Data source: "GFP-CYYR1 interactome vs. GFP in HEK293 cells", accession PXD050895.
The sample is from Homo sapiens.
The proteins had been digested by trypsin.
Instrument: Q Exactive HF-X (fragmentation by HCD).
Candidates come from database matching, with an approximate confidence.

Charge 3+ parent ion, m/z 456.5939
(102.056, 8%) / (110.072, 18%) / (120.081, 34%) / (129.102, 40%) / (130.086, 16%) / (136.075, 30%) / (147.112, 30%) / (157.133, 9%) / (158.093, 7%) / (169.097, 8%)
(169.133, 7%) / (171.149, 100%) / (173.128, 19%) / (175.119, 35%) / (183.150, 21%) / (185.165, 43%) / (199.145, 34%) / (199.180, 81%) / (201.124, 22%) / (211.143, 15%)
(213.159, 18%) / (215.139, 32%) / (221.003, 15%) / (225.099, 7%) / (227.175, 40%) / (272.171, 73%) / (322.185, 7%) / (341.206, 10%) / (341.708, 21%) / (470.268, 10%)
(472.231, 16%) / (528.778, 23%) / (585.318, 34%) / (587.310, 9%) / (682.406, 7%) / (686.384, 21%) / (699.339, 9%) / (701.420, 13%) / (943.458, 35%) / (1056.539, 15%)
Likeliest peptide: VVILSQDRFYK, probable, 90%
Mods: none | Chemical formula: C64H102N16O17 | Calculated mass: 1366.7609 Da | Precursor mass error: -0.7 ppm | Intensity explained: 41% | Species: Homo sapiens | Observed mass: 1366.760 Da
Identified fragments:
(102.056, 8%) none / (110.072, 18%) none / (120.081, 34%) F immonium / (129.102, 40%) y1-H2O / (130.086, 16%) y1-NH3 / (136.075, 30%) Y immonium / (147.112, 30%) y1 / (157.133, 9%) none / (158.093, 7%) none / (169.097, 8%) none
(169.133, 7%) none / (171.149, 100%) a2 / (173.128, 19%) none / (175.119, 35%) none / (183.150, 21%) none / (185.165, 43%) none / (199.145, 34%) b2 / (199.180, 81%) none / (201.124, 22%) none / (211.143, 15%) none
(213.159, 18%) none / (215.139, 32%) none / (221.003, 15%) none / (225.099, 7%) none / (227.175, 40%) none / (272.171, 73%) none / (322.185, 7%) none / (341.206, 10%) none / (341.708, 21%) none / (470.268, 10%) none
(472.231, 16%) y7^2 / (528.778, 23%) y8^2 / (585.318, 34%) y9^2 / (587.310, 9%) none / (682.406, 7%) none / (686.384, 21%) none / (699.339, 9%) none / (701.420, 13%) none / (943.458, 35%) y7 / (1056.539, 15%) y8